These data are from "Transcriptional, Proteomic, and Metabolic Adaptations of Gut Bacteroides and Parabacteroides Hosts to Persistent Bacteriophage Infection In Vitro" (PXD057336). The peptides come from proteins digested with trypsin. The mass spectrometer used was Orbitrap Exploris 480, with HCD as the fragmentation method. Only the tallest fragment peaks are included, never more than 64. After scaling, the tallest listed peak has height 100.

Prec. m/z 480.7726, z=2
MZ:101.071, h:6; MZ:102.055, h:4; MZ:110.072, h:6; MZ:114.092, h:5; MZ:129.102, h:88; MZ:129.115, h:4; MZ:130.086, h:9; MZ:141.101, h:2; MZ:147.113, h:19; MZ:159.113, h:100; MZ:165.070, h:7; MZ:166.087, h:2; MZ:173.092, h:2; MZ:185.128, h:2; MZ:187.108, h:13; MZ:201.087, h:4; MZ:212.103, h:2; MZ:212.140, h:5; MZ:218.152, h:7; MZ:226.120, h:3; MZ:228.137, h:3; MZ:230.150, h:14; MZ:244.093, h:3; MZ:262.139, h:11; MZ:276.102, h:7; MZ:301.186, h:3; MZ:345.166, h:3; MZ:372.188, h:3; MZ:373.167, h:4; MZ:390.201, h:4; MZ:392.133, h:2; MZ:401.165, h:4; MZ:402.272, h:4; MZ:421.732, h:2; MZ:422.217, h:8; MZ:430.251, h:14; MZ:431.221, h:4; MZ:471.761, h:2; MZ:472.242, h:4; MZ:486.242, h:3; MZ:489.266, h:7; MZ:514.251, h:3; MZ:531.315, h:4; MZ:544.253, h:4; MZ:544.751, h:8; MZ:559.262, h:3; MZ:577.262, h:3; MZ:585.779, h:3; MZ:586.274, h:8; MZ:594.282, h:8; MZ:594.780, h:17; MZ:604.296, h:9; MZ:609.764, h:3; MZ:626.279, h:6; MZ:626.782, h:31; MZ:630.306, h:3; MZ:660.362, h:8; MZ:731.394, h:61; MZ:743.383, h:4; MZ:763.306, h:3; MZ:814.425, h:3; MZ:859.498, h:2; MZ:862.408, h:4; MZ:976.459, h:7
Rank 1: TKAEEALAK
Posterior probability: 0.99
Not ruled out: none found
Modified residues: none; Chemical formula: C41H73N11O15; Theoretical neutral mass: 959.5288 Da; Error: +2.0 ppm; Intensity explained: 44%; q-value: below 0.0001
Fragment annotation:
- y1, 147.113
- y2, 218.152
- y4, 402.272
- y5, 531.315
- y6, 660.362
- y7, 731.394
- y8, 859.498
- y8++, 430.251
- b2, 230.150
- b3, 301.186
- b5, 559.262
- b6, 630.306
- b7, 743.383
- b8, 814.425
- y1-H2O, 129.102
- y1-NH3, 130.086
- y8-NH3++, 421.732
- b2-H2O, 212.140
- parent-H2O++, 471.761
- int(AEEA), 401.165
- E immonium, 102.055
Likely interfering peptide: SVM(ox)QDEKDVQDK, charge 3, m/z 479.89; its peaks: b2 187.108, y2 262.139, y3 390.201, y4 489.266, y5 604.296, y8 976.459